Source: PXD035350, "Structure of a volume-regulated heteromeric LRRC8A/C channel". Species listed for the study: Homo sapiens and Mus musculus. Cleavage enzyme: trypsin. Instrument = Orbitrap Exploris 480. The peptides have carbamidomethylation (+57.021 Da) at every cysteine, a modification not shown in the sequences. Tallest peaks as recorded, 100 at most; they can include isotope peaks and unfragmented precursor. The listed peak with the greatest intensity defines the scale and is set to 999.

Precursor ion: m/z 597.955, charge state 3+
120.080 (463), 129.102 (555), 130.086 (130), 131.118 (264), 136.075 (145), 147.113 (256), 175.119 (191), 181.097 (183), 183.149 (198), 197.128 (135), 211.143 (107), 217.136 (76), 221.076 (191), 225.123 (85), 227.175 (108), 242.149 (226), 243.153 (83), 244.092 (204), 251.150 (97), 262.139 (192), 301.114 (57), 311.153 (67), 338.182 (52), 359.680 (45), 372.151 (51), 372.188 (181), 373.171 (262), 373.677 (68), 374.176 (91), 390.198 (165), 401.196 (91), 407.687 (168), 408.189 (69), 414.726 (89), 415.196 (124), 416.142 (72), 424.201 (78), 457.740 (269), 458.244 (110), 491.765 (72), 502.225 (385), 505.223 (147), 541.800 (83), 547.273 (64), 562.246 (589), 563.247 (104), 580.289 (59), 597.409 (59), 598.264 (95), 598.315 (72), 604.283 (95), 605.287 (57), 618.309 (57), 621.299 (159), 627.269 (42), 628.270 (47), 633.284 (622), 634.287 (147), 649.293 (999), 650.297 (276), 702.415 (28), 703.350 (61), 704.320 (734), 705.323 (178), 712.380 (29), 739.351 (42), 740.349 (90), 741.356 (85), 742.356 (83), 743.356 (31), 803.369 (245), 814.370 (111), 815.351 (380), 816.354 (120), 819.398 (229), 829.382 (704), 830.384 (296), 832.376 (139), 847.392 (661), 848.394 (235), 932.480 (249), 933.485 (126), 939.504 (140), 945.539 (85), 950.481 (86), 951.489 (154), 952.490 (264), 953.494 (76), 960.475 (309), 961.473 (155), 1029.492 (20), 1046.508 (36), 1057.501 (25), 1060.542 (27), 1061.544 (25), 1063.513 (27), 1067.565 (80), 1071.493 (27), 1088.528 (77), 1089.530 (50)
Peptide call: SREEFPTLQAAGDQDK (very high)
Mods: none | Molecular formula: C75H118N22O29 | Monoisotopic mass: 1790.8435 Da | Bonds covered: 12 of 15 | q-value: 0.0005 | Observed mass: 1790.843 Da
Assignments: 120.080 = immonium F, 129.102 = y1-H2O+, 130.086 = y1-NH3+, 147.113 = y1+, 242.149 = internal LQ, 243.153 = internal LQ M+1, 244.092 = internal DQ, 262.139 = y2+, 301.114 = internal GDQ, 372.151 = internal AGDQ, 372.188 = y3-H2O+, 373.171 = y3-NH3+, 373.677 = b6++, 374.176 = y3-NH3+ M+1, 390.198 = y3+, 407.687 = y8-H2O++, 408.189 = y8-H2O++ M+1, 415.196 = b7-H2O++, 416.142 = internal GDQD, 424.201 = b7++, 502.225 = b4+, 505.223 = y4+, 562.246 = y5+, 563.247 = y5+ M+1, 580.289 = b10++, 621.299 = a5+, 633.284 = y6+, 634.287 = y6+ M+1, 649.293 = b5+, 650.297 = b5+ M+1, 704.320 = y7+, 705.323 = y7+ M+1, 814.370 = y8-H2O+, 815.351 = y8-NH3+, 816.354 = y8-NH3+ M+1, 819.398 = a7+, 829.382 = b7-H2O+, 830.384 = b7-H2O+ M+1, 832.376 = y8+, 847.392 = b7+, 848.394 = b7+ M+1, 932.480 = a8+, 933.485 = a8+ M+1, 960.475 = b8+, 961.473 = b8+ M+1, 1029.492 = y10-NH3+, 1046.508 = y10+, 1060.542 = a9+, 1061.544 = a9+ M+1, 1088.528 = b9+, 1089.530 = b9+ M+1